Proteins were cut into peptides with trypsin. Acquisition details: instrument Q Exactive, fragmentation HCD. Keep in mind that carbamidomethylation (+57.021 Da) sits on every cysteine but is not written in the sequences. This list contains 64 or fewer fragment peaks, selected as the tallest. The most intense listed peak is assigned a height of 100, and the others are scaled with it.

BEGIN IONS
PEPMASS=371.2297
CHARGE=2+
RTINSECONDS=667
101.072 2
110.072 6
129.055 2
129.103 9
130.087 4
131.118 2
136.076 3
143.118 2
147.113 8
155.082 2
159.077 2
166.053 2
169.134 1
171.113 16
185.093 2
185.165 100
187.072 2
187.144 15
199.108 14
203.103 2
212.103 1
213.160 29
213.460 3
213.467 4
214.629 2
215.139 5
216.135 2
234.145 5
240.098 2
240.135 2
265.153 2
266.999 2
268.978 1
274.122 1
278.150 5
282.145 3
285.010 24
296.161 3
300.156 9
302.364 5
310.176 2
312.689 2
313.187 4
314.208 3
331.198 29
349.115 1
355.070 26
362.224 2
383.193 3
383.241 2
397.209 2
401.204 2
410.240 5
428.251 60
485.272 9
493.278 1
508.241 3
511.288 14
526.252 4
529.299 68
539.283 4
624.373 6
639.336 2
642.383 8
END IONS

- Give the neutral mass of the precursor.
  740.445 Da [(m/z − 1.00728) × 2].

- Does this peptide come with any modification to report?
  None to report.

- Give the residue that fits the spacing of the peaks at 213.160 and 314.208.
  Gap of 101.048 observed, consistent with residue mass 101.048 for threonine (T).

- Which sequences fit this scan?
  VITPPSK
ID confidence: 99%
Other candidates: none

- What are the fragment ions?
  y1-H2O = 129.103, y1-NH3 = 130.087, y1 = 147.113, int(TP-CO) = 171.113, int(PS) = 185.093, a2 = 185.165, int(IT-CO) = 187.144, int(TP) = 199.108, b2 = 213.160, y4^2 = 214.629, int(IT) = 215.139, y2-H2O = 216.135, y2 = 234.145, y5^2 = 265.153, int(TPP-H2O) = 278.150, int(PPS) = 282.145, int(TPP) = 296.161, y6-H2O^2 = 312.689, y3-H2O = 313.187, b3 = 314.208, y3 = 331.198, p-H2O^2 = 362.224, int(TPPS) = 383.193, y4-H2O = 410.240, y4 = 428.251, y5-H2O = 511.288, y5 = 529.299, y6-H2O = 624.373, y6 = 642.383